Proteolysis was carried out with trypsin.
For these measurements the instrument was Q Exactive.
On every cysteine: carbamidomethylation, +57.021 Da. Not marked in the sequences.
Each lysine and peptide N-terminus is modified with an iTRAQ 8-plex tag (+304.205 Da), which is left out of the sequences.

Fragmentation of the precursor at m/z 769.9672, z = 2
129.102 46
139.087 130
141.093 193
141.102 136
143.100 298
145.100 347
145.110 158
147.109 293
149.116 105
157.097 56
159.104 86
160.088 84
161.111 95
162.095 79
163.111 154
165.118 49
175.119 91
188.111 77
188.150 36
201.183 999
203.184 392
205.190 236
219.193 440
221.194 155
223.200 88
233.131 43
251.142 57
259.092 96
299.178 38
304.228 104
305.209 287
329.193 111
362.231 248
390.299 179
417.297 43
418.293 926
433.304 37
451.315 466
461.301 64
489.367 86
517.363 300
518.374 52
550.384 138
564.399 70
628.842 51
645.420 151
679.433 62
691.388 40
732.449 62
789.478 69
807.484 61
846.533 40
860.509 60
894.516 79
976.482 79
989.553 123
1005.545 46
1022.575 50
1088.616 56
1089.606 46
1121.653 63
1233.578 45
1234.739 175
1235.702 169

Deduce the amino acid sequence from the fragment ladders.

The neutral mass of the precursor (m/z 769.9672, 2+) is 1537.920 Da.

y ions read from the C-terminal end; the starting point is water plus a proton (19.018):
y1 451.315: +432.297 = K(+304.21)
y2 550.384: +99.069 = V
y3 679.433: +129.049 = E
y ion 807.484: +128.051 = possibly Q, or A + G
y ion 894.516: +87.032 = S
y ion 1022.575: +128.059 = Q
y ion 1121.653: +99.078 = V
The gap from the last y ion to the whole peptide (MH+) is 417.27, which corresponds to L/I with the terminal +304.21

b series, read from the N-terminus, starting from a proton (1.007):
b1 418.293: +417.286 = L/I with the terminal +304.21
b2 517.363: +99.070 = V
b3 645.420: +128.057 = Q
b4 732.449: +87.029 = S
b5 789.478: +57.029 = G
b6 860.509: +71.031 = A
b7 989.553: +129.044 = E
b8 1088.616: +99.063 = V
Taking water and the last b ion from MH+ leaves 432.30 = K(+304.21)

The spectrum matches LVQSGAEVK, whose calculated mass is 1537.929 Da. These steps cannot tell L from I.

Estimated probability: 0.99
Identified fragments: y1 at 451.315; y2 at 550.384; y3 at 679.433; y5 at 807.484; y6 at 894.516; y7 at 1022.575; y8 at 1121.653; b1 at 418.293; b2 at 517.363; b3 at 645.420; b4 at 732.449; b5 at 789.478; b6 at 860.509; b7 at 989.553; b8 at 1088.616; y1-H2O at 433.304; y7-NH3 at 1005.545; a1 at 390.299; a2 at 489.367; cleaved tag at 305.209